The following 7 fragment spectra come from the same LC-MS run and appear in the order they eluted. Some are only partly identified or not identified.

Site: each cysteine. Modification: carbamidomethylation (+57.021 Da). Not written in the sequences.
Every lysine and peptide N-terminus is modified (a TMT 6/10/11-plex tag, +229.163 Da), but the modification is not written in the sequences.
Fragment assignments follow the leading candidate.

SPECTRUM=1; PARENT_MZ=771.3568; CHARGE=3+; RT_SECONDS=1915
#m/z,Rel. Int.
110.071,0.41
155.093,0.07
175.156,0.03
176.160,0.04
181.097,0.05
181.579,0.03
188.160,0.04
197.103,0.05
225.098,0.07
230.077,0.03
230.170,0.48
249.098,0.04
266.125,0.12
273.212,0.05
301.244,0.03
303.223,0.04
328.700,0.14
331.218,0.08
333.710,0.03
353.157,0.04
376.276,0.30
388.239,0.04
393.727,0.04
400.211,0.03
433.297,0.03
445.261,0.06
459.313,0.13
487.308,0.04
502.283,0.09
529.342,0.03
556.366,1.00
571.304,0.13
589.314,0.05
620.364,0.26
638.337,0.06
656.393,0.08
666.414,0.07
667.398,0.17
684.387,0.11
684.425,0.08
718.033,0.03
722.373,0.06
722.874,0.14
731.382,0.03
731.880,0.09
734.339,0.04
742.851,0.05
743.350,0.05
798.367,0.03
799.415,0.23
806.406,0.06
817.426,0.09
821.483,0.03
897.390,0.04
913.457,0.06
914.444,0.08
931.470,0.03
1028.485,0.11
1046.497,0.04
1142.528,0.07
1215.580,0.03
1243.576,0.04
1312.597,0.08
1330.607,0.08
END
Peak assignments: 110.07 is imm H | 230.17 is tag ion | 303.22 is a1 | 331.22 is b1 | 376.28 is y1 | 388.24 is b2 | 445.26 is b3 | 459.31 is y2-CH4SO | 502.28 is b4 | 556.37 is y3-CH4SO | 571.30 is b5-H2O | 589.31 is b5 | 620.36 is y3 | 684.39 is b6-H2O | 684.43 is y4-CH4SO | 799.42 is b7-H2O | 817.43 is b7 | 821.48 is y5-CH4SO | 897.39 is y13-NH3++ | 913.46 is b8-H2O | 914.44 is b8-NH3 | 931.47 is b8 | 1028.49 is b9-NH3 | 1142.53 is b10-NH3 | 1243.58 is b11-NH3
Candidates, best first: {"TGGGSLDNNNTS(+79.97)HQPM(+15.99)K": 0.60, "TGGGSLDNNNT(+79.97)SHQPM(+15.99)K": 0.25, "other": 0.15}

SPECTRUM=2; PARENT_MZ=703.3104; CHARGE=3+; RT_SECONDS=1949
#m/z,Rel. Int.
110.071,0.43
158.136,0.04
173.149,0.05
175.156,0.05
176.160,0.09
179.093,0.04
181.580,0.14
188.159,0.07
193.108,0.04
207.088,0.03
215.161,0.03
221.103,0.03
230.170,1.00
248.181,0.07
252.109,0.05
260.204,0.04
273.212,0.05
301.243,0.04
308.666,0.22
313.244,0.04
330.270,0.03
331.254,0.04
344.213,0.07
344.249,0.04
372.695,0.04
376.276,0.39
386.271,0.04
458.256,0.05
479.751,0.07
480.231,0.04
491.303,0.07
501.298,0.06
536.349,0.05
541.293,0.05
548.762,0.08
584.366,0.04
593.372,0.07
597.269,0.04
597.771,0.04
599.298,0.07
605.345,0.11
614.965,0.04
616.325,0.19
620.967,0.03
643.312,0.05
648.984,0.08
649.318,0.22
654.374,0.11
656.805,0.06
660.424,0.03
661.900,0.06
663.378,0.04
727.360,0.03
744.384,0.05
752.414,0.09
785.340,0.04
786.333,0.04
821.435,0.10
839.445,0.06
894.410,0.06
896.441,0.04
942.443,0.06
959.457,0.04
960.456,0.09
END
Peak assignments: 110.07 is imm H | 230.17 is tag ion | 308.67 is b3++ | 372.70 is b4++ | 376.28 is y1 | 386.27 is b1 | 479.75 is y6-H3PO4++ | 491.30 is y2 | 501.30 is b2 | 599.30 is b3-NH3 | 605.35 is y3 | 616.33 is b3 | 727.36 is b4-NH3 | 744.38 is b4 | 752.41 is y4 | 821.44 is y5-H3PO4
Candidates, best first: {"RDDQM(+15.99)CHS(+79.97)FNDK with an M+1 precursor": 0.99}
Modifications: oxidation on M5 and phosphorylation on S8 | Chemical formula: C77[13C]8H134N23[15N]2O31PS2

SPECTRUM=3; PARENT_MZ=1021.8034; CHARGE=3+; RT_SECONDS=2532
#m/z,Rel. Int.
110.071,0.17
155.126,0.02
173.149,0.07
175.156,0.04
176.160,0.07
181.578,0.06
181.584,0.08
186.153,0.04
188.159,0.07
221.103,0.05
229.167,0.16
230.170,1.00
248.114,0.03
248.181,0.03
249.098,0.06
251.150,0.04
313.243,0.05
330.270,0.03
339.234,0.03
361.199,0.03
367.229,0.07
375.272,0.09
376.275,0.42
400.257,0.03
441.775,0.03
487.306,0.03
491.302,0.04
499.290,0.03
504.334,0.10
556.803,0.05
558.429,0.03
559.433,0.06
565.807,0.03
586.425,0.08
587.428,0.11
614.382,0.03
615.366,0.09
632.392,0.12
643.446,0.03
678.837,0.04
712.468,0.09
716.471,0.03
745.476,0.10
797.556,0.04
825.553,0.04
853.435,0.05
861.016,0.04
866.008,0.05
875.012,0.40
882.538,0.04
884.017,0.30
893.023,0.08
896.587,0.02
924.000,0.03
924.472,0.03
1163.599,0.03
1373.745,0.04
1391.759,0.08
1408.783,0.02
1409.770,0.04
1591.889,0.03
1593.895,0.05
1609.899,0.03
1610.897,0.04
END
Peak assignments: 110.07 is imm H | 230.17 is tag ion | 376.28 is y1 | 400.26 is b3-H3PO4++ | 441.78 is y5++ | 487.31 is y2-NH3 | 504.33 is y2 | 559.43 is a1 | 587.43 is b1 | 614.38 is y3-H2O | 615.37 is y3-NH3 | 632.39 is y3 | 716.47 is b2 | 745.48 is y4 | 882.54 is y5
Candidates, best first: {"KET(+79.97)T(+79.97)DDEDEQQDQHLQQK with an M+1 precursor": 0.90}
Modifications: phosphorylation on T3 and phosphorylation on T4 | Chemical formula: C112[13C]12H201N30[15N]3O52P2

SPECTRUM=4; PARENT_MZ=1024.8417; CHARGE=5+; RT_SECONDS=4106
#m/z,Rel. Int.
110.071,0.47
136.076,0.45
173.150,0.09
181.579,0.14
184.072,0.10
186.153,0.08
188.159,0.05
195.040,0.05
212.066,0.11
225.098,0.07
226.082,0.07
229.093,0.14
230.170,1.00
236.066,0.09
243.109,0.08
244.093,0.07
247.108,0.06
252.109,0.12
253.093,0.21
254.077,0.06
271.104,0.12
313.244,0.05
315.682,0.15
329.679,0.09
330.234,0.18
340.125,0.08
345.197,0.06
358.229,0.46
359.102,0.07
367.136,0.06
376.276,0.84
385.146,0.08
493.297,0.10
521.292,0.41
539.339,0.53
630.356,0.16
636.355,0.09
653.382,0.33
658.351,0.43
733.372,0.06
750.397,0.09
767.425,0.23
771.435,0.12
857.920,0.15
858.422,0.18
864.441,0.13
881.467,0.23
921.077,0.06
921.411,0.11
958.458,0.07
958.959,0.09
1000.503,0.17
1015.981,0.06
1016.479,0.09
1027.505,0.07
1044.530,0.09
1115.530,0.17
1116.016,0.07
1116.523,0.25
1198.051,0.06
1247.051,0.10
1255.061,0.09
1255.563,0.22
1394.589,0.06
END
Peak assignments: 110.07 is imm H | 136.08 is imm Y | 225.10 is internal DH-CO | 226.08 is internal NE-H2O | 229.09 is internal NN | 230.17 is tag ion | 244.09 is internal NE | 252.11 is internal HN | 253.09 is internal DH | 329.68 is b3++ | 330.23 is a1 | 358.23 is b1 | 367.14 is internal DHN | 376.28 is y1 | 493.30 is a2 | 521.29 is b2 | 539.34 is y2 | 630.36 is a3 | 636.36 is y3-NH3 | 653.38 is y3 | 658.35 is b3 | 750.40 is y4-NH3 | 767.43 is y4 | 771.44 is b4 | 857.92 is b12++ | 858.42 is b12++ 13C | 864.44 is y5-NH3 | 881.47 is y5 | 958.46 is b14++ | 958.96 is b14++ 13C | 1000.50 is b6 | 1027.51 is y6-NH3 | 1044.53 is y6 | 1115.53 is b7 | 1116.02 is b17++ | 1116.52 is b17++ 13C | 1255.06 is b19++ | 1255.56 is b19++ 13C
Candidates, best first: {"QYHINDDTLRNDSNNSNYDHNNTCES(+79.97)INSSNEYNNNYK with an M+1 precursor": 0.20, "QYHINDDTLRNDSNNSNYDHNNTCESINS(+79.97)SNEYNNNYK with an M+1 precursor": 0.20, "QYHINDDTLRNDSNNSNYDHNNTCESINSS(+79.97)NEYNNNYK with an M+1 precursor": 0.20, "QYHINDDTLRNDSNNSNYDHNNT(+79.97)CESINSSNEYNNNYK with an M+1 precursor": 0.15, "other": 0.25}

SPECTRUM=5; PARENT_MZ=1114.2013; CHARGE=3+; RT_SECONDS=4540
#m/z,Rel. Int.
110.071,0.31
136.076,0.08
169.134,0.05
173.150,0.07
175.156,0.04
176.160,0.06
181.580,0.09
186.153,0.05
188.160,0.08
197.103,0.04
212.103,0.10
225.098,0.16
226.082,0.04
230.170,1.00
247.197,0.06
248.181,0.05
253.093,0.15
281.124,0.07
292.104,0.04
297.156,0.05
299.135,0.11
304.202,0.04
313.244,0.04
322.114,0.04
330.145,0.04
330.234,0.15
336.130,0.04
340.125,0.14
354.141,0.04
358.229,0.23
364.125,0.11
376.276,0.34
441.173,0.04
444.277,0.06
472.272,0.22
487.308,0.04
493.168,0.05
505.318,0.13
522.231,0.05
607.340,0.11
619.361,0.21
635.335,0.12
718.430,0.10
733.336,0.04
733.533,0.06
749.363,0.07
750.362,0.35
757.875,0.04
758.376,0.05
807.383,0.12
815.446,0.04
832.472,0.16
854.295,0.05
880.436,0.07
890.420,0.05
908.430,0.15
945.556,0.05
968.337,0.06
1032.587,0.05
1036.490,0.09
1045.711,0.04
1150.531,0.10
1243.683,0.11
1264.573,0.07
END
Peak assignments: 110.07 is imm H | 136.08 is imm Y | 197.10 is internal SH-CO | 212.10 is internal PN | 225.10 is internal SH | 230.17 is tag ion | 253.09 is internal HD | 281.12 is internal PNS-H2O | 299.14 is internal PNS | 322.11 is internal SHD-H2O | 330.23 is a1 | 336.13 is internal HDT-H2O | 340.13 is internal SHD | 354.14 is internal HDT | 358.23 is b1 | 376.28 is y1 | 441.17 is internal SHDT | 444.28 is a2 | 472.27 is b2 | 487.31 is y2-H2O | 505.32 is y2 | 607.34 is a3 | 619.36 is y3 | 635.34 is b3 | 718.43 is y4 | 733.34 is b4-NH3 | 750.36 is b4 | 807.38 is b5 | 815.45 is y5-NH3 | 832.47 is y5 | 890.42 is b6-H3PO4 | 945.56 is y6 | 1032.59 is y7 | 1243.68 is y9
Candidates, best first: {"QNYN(+0.98)GT(+79.97)QNNLSISHDTPNSINVNEK": 0.90}
Modifications: deamidation on N4 and phosphorylation on T6 | Chemical formula: C131[13C]8H221N38[15N]2O53P

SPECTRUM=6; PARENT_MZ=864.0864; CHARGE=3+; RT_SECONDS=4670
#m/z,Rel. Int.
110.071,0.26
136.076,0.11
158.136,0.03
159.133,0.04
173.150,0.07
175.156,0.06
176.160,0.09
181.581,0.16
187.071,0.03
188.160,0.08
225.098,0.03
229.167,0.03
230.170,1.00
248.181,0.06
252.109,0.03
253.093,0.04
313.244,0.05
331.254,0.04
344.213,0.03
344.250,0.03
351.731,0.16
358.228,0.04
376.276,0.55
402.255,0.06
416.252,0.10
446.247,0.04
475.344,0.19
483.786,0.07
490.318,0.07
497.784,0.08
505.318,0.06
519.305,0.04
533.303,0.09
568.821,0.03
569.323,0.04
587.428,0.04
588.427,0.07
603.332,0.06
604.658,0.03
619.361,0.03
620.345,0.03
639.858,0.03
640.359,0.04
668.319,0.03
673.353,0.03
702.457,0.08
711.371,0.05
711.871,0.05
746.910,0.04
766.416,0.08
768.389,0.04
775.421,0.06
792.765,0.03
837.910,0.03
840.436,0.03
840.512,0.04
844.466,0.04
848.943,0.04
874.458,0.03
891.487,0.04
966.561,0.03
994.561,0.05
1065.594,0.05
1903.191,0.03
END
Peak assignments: 136.08 is imm Y | 230.17 is tag ion | 351.73 is b2++ | 376.28 is y1 | 416.25 is b3++ | 475.34 is y2 | 497.78 is b4++ | 533.30 is b5++ | 568.82 is b6++ | 569.32 is b6++ 13C | 587.43 is b1 | 588.43 is y3 | 603.33 is b7-H3PO4++ | 702.46 is b2 | 966.56 is a4 | 994.56 is b4 | 1065.59 is b5
Candidates, best first: {"KDEYAAS(+79.97)T(+79.97)N(+0.98)NSSNLVK with an M+1 precursor": 0.30, "KDEYAAS(+79.97)T(+79.97)NNSSN(+0.98)LVK with an M+1 precursor": 0.30, "KDEYAAS(+79.97)T(+79.97)NN(+0.98)SSNLVK with an M+1 precursor": 0.15, "other": 0.25}

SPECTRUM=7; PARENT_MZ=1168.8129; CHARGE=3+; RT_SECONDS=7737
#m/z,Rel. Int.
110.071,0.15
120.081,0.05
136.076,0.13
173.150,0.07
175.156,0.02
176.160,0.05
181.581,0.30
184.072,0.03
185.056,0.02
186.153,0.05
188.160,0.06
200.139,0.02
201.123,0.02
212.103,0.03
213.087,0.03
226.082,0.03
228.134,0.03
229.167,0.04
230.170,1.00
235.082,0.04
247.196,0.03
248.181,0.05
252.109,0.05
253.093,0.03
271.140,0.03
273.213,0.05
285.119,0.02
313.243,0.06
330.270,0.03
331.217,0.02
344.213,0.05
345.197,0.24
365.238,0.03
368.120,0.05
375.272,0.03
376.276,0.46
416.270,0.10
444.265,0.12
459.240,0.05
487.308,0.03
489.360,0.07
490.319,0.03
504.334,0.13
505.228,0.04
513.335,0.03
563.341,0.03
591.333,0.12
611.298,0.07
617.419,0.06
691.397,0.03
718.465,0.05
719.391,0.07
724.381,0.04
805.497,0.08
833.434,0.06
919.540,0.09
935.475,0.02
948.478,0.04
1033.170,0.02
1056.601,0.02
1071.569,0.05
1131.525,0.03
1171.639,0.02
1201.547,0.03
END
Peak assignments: 110.07 is imm H | 120.08 is imm F | 136.08 is imm Y | 230.17 is tag ion | 252.11 is internal NH | 345.20 is b1 | 368.12 is internal IS(+79.97)S | 376.28 is y1 | 416.27 is a2 | 444.27 is b2 | 487.31 is y2-NH3 | 504.33 is y2 | 563.34 is a3 | 591.33 is b3 | 617.42 is y3 | 691.40 is a4 | 718.47 is y4 | 719.39 is b4 | 805.50 is y5 | 833.43 is b5 | 919.54 is y6 | 1056.60 is y7 | 1131.53 is b8-H3PO4
Candidates, best first: {"DVFQNNS(+79.97)DS(+79.97)Y(+79.97)IS(+79.97)SNDVNHNSTIQK": 0.25, "DVFQNNS(+79.97)DS(+79.97)YIS(+79.97)S(+79.97)NDVNHNSTIQK": 0.25, "DVFQNNS(+79.97)DSY(+79.97)IS(+79.97)S(+79.97)NDVNHNSTIQK": 0.20, "DVFQNNS(+79.97)DS(+79.97)Y(+79.97)ISS(+79.97)NDVNHNSTIQK": 0.20}

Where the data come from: Taxon: Plasmodium falciparum 3D7. Conditions of this sample: strain: 3D7 DiCre PP7-HA:loxP; material: schizonts (saponin-lysed parasite pellet); medium: RPMI 1640 with Albumax II in human erythrocytes; extract: SMOAC phosphopeptide enrichment, basic reversed-phase fractionation; tmt channels: vehicle (DMSO) vs rapamycin-induced PP7 disruption, 5 each; fraction: fraction 4. The peptides result from digestion with trypsin. The instrument in this experiment was Orbitrap Eclipse; ions were fragmented by HCD.